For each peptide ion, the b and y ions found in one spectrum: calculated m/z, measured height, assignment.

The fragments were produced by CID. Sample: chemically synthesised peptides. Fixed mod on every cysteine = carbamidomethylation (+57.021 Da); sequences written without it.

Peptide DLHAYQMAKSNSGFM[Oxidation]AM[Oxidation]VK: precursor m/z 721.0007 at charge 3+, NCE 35
(219.1108, 2) "b4^2+";
(229.1183, 3) "b2";
(246.1812, 9) "y2";
(300.6425, 3) "b5^2+";
(306.1482, 1) "y5^2+";
(366.1772, 64) "b3";
(393.2166, 4) "y3";
(408.1931, 5) "y7^2+";
(430.1920, 10) "b7^2+";
(437.2143, 54) "b4";
(451.7092, 10) "y8^2+";
(464.2537, 14) "y4";
(465.7105, 10) "b8^2+";
(508.7306, 9) "y9^2+";
(552.2466, 13) "y10^2+";
(573.2740, 38) "b10^2+";
(600.2776, 44) "b5";
(611.2891, 44) "y5";
(616.2941, 76) "y11^2+";
(630.2955, 46) "b11^2+";
(673.8115, 59) "b12^2+";
(728.3362, 21) "b6";
(758.3575, 33) "y6";
(775.8564, 18) "b14^2+";
(781.3622, 51) "y14^2+";
(815.3790, 83) "y7";
(849.3741, 18) "b15^2+";
(859.3767, 68) "b7";
(862.8939, 92) "y15^2+";
(884.8927, 20) "b16^2+";
(902.4110, 85) "y8";
(930.4138, 100) "b8";
(958.4104, 32) "b17^2+";
(966.9419, 70) "y17^2+";
(1007.9446, 38) "b18^2+";
(1016.4540, 44) "y9";
(1023.4839, 16) "y18^2+";
(1058.5088, 21) "b9";
(1103.4860, 53) "y10";
(1231.5809, 5) "y11";
(1259.5837, 6) "b11";
(1302.6180, 3) "y12";
(1346.6157, 3) "b12";
(1561.7172, 1) "y14"

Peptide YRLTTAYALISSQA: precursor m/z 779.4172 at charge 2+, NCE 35
(218.1135, 1) "y2";
(305.1456, 8) "y3";
(320.1717, 4) "b2";
(392.1776, 28) "y4";
(433.2558, 3) "b3";
(435.2294, 2) "b7^2+";
(505.2617, 41) "y5";
(527.2900, 6) "b9^2+";
(534.3035, 9) "b4";
(583.8320, 9) "b10^2+";
(618.3457, 34) "y6";
(627.3481, 19) "b11^2+";
(635.3511, 13) "b5";
(670.8641, 12) "b12^2+";
(689.3828, 30) "y7";
(706.3882, 35) "b6";
(734.8934, 53) "b13^2+";
(852.4462, 19) "y8";
(869.4516, 41) "b7";
(923.4833, 6) "y9";
(940.4887, 41) "b8";
(1024.5310, 4) "y10";
(1053.5728, 76) "b9";
(1125.5786, 3) "y11";
(1166.6569, 100) "b10";
(1238.6627, 4) "y12";
(1253.6888, 28) "b11";
(1340.7208, 20) "b12";
(1394.7638, 1) "y13"

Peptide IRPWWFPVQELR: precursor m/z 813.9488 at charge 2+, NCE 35
(270.1924, 10) "b2";
(288.2030, 23) "y2";
(367.2452, 1) "b3";
(371.2163, 1) "y6^2+";
(417.2456, 2) "y3";
(492.2661, 1) "b7^2+";
(545.3042, 2) "y4";
(553.3245, 3) "b4";
(605.8297, 1) "b9^2+";
(644.3726, 2) "y5";
(670.3510, 17) "b10^2+";
(679.3562, 96) "y10^2+";
(739.4039, 9) "b5";
(741.4254, 28) "y6";
(757.4068, 8) "y11^2+";
(886.4722, 18) "b6";
(888.4938, 24) "y7";
(983.5250, 1) "b7";
(1074.5731, 21) "y8";
(1082.5934, 9) "b8";
(1210.6520, 8) "b9";
(1260.6523, 4) "y9";
(1339.6946, 61) "b10";
(1357.7052, 100) "y10";
(1452.7787, 13) "b11"

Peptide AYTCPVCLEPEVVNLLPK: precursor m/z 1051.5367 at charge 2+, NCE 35
(336.1554, 1) "b3";
(357.2496, 7) "y3";
(470.3337, 3) "y4";
(496.1860, 3) "b4";
(569.3293, 1) "y10^2+";
(584.3766, 8) "y5";
(593.2388, 1) "b5";
(625.8714, 1) "y11^2+";
(683.4450, 6) "y6";
(692.3073, 7) "b6";
(705.8867, 2) "y12^2+";
(755.4209, 1) "y13^2+";
(782.5134, 4) "y7";
(803.9473, 33) "y14^2+";
(852.3379, 7) "b7";
(883.9626, 39) "y15^2+";
(911.5560, 1) "y8";
(934.4865, 20) "y16^2+";
(965.4219, 15) "b8";
(1008.6088, 100) "y9";
(1016.0181, 1) "y17^2+";
(1094.4645, 23) "b9";
(1137.6514, 56) "y10";
(1191.5173, 1) "b10";
(1250.7355, 30) "y11";
(1320.5599, 3) "b11";
(1410.7661, 43) "y12";
(1419.6283, 6) "b12";
(1509.8345, 5) "y13";
(1518.6967, 7) "b13";
(1606.8873, 59) "y14";
(1632.7396, 1) "b14";
(1745.8237, 9) "b15";
(1766.9180, 1) "y15";
(1858.9077, 21) "b16";
(1867.9656, 1) "y16";
(1955.9606, 1) "b17"

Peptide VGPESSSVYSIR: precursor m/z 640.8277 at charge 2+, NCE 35
(254.1499, 1) "b3";
(288.2030, 1) "y2";
(362.7030, 1) "y6^2+";
(375.2350, 6) "y3";
(383.1925, 3) "b4";
(406.2191, 1) "y7^2+";
(449.7351, 1) "y8^2+";
(470.2245, 1) "b5";
(514.2563, 1) "y9^2+";
(538.2984, 13) "y4";
(557.2566, 1) "b6";
(562.7828, 100) "y10^2+";
(591.2935, 20) "y11^2+";
(637.3668, 1) "y5";
(644.2886, 1) "b7";
(724.3988, 11) "y6";
(743.3570, 2) "b8";
(811.4308, 16) "y7";
(898.4629, 21) "y8";
(906.4203, 2) "b9";
(993.4524, 1) "b10";
(1027.5055, 3) "y9";
(1106.5364, 1) "b11";
(1124.5582, 1) "y10";
(1181.5797, 1) "y11"

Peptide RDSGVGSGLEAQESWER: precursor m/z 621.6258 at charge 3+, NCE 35
(175.1190, 2) "y1";
(180.0873, 1) "b3^2+";
(208.5981, 1) "b4^2+";
(245.6241, 1) "y3^2+";
(258.1323, 2) "b5^2+";
(272.1353, 2) "b2";
(286.6430, 3) "b6^2+";
(289.1401, 1) "y4^2+";
(304.1616, 35) "y2";
(330.1590, 1) "b7^2+";
(353.6614, 1) "y5^2+";
(358.6697, 4) "b8^2+";
(359.1674, 3) "b3";
(417.6907, 13) "y6^2+";
(453.2092, 1) "y7^2+";
(490.2408, 63) "y3";
(517.7305, 16) "y8^2+";
(572.2787, 8) "b6";
(574.2725, 8) "y9^2+";
(577.2729, 92) "y4";
(579.2809, 53) "b12^2+";
(602.7833, 4) "y10^2+";
(643.8022, 81) "b13^2+";
(646.2993, 3) "y11^2+";
(659.3107, 11) "b7";
(674.8101, 4) "y12^2+";
(687.3182, 100) "b14^2+";
(706.3155, 72) "y5";
(716.3322, 36) "b8";
(724.3442, 1) "y13^2+";
(752.8550, 2) "y14^2+";
(780.3578, 72) "b15^2+";
(796.3710, 1) "y15^2+";
(829.4163, 32) "b9";
(834.3741, 59) "y6";
(844.8792, 46) "b16^2+";
(905.4112, 43) "y7";
(958.4589, 30) "b10";
(1029.4960, 11) "b11";
(1034.4537, 23) "y8";
(1147.5378, 1) "y9";
(1157.5546, 2) "b12";
(1204.5593, 1) "y10";
(1286.5972, 1) "b13";
(1291.5913, 1) "y11";
(1348.6128, 1) "y12";
(1373.6292, 1) "b14"

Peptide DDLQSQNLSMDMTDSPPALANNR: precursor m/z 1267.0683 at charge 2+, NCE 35
(403.2048, 4) "y3";
(472.2038, 1) "b4";
(474.2419, 10) "y4";
(559.2358, 2) "b5";
(578.2913, 1) "y11^2+";
(587.3260, 10) "y5";
(658.3631, 2) "y6";
(687.2944, 2) "b6";
(701.3250, 1) "y13^2+";
(755.4158, 8) "y7";
(801.3373, 4) "b7";
(810.3613, 1) "y15^2+";
(852.4686, 100) "y8";
(914.4214, 17) "b8";
(923.9247, 1) "y17^2+";
(939.5007, 42) "y9";
(1001.4534, 6) "b9";
(1031.4701, 7) "y19^2+";
(1054.5276, 17) "y10";
(1095.4994, 5) "y20^2+";
(1132.4939, 6) "b10";
(1155.5753, 21) "y11";
(1209.5548, 2) "y22^2+";
(1247.5209, 5) "b11";
(1286.6157, 9) "y12";
(1378.5614, 8) "b12";
(1401.6427, 24) "y13";
(1479.6090, 5) "b13";
(1532.6832, 13) "y14";
(1594.6360, 12) "b14";
(1619.7152, 32) "y15";
(1681.6680, 29) "b15";
(1732.7993, 6) "y16";
(1778.7207, 2) "b16";
(1846.8422, 8) "y17";
(1875.7736, 1) "b17";
(1946.8107, 4) "b18";
(1974.9008, 1) "y18"